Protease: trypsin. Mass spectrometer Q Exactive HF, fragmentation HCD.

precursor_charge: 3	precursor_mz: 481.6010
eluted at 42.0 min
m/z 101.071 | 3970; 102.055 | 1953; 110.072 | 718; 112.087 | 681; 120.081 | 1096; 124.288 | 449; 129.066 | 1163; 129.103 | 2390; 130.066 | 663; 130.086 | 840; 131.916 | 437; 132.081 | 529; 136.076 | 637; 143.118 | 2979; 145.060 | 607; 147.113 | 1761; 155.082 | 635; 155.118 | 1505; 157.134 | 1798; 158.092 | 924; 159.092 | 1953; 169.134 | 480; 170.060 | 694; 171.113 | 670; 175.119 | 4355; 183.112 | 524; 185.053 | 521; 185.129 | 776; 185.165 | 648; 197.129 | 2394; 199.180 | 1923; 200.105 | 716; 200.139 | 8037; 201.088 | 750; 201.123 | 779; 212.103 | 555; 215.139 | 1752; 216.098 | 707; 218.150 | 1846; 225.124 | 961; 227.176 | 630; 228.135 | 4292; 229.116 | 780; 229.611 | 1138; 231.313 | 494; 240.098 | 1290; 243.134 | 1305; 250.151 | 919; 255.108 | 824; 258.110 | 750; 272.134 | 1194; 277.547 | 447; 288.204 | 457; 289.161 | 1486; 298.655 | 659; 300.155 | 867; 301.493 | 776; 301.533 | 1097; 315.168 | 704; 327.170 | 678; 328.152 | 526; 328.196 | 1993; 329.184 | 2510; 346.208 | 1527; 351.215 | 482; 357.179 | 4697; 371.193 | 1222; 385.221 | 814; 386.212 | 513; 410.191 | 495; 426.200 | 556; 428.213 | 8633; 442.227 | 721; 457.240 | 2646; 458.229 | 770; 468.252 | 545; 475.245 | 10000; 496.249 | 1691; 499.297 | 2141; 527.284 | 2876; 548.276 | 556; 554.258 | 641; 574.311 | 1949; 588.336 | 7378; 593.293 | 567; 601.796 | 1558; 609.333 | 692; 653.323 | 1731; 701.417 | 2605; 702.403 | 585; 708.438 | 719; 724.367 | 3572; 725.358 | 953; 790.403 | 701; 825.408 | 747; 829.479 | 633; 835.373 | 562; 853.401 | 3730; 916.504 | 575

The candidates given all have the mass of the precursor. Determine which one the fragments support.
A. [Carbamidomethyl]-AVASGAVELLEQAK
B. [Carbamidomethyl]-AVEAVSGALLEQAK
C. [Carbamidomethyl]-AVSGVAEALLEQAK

B

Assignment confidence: 90%
Fragment assignments:
101.071  a1
102.055  imm E
129.066  b1
129.103  y1-H2O
130.086  y1-NH3
143.118  internal-AV-CO
145.060  internal-SG
147.113  y1
157.134  internal-AL-CO
171.113  internal-AV
185.129  internal-AL
199.180  internal-LL-CO
200.105  internal-QA
200.139  a2
201.088  internal-EA
201.123  y2-NH3
215.139  internal-LE-CO
216.098  internal-SGA
218.150  y2
225.124  internal-LE-H2O
227.176  internal-LL
228.135  b2
229.116  internal-VE
229.611  y4-NH3(2+)
240.098  internal-EQ-H2O
243.134  internal-LE
258.110  internal-EQ
300.155  internal-VEA
315.168  internal-AVSG
328.196  y3-H2O
329.184  a3
346.208  y3
351.215  y6(2+)
357.179  b3
371.193  internal-LEQ
428.213  b4
442.227  internal-LEQA
457.240  y4-H2O
458.229  y4-NH3
475.245  y4
527.284  b5
588.336  y5
653.323  b7-H2O
701.417  y6
724.367  b8-H2O
829.479  y8
916.504  y9